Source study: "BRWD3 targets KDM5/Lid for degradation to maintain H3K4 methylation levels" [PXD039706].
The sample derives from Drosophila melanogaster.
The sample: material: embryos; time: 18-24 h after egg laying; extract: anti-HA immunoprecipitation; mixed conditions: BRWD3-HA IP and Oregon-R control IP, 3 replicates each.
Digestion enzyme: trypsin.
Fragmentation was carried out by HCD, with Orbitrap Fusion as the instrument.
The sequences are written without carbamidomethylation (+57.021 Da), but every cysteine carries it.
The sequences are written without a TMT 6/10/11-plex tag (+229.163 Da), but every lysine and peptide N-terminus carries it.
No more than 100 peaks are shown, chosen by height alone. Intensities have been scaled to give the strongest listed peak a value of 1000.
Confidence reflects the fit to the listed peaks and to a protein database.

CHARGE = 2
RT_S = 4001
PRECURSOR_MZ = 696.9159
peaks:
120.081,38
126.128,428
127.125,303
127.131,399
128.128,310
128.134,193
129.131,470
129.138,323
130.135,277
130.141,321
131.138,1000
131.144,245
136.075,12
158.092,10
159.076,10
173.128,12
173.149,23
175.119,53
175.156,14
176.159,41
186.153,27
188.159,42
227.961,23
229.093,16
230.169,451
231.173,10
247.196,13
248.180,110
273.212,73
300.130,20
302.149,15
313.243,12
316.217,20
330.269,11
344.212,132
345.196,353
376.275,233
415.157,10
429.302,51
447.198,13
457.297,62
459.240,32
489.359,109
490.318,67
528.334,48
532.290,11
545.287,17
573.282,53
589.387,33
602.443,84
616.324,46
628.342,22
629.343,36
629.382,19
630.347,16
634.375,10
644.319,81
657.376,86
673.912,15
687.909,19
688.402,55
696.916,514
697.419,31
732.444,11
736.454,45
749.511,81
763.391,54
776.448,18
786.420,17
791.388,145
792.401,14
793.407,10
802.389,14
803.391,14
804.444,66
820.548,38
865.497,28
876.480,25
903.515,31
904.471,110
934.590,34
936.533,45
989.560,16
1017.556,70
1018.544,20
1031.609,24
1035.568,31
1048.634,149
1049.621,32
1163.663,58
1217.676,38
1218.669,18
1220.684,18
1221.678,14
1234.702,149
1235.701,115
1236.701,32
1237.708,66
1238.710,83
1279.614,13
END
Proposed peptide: NIAEFVNK
Est. probability: 99%
Not ruled out: nothing close
Molecular formula: C58[13C]8H107N13[15N]2O17; Theoretical neutral mass: 1391.8178 Da; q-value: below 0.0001; Protein match: non-specific serine/threonine protein kinase (sti, M9PI41); Location: 88-95; Residues the ladder does not order: none
Marked peaks: 120.081 F immonium | 126.128 reporter ion | 127.125 reporter ion | 127.131 reporter ion | 128.128 reporter ion | 128.134 reporter ion | 129.131 reporter ion | 129.138 reporter ion | 130.135 reporter ion | 130.141 reporter ion | 131.138 reporter ion | 131.144 reporter ion | 230.169 whole tag | 231.173 whole tag iso1 | 316.217 a1 | 344.212 b1 | 376.275 y1 | 429.302 a2 | 457.297 b2 | 490.318 y2 | 528.334 b3 | 589.387 y3 | 629.382 a4 | 657.376 b4 | 687.909 precursor-H2O^2 | 688.402 precursor-NH3^2 | 696.916 precursor^2 | 697.419 precursor^2 iso1 | 736.454 y4 | 776.448 a5 | 804.444 b5 | 865.497 y5 | 903.515 b6 | 936.533 y6 | 989.560 a7 | 1017.556 b7 | 1031.609 y7-H2O | 1049.621 y7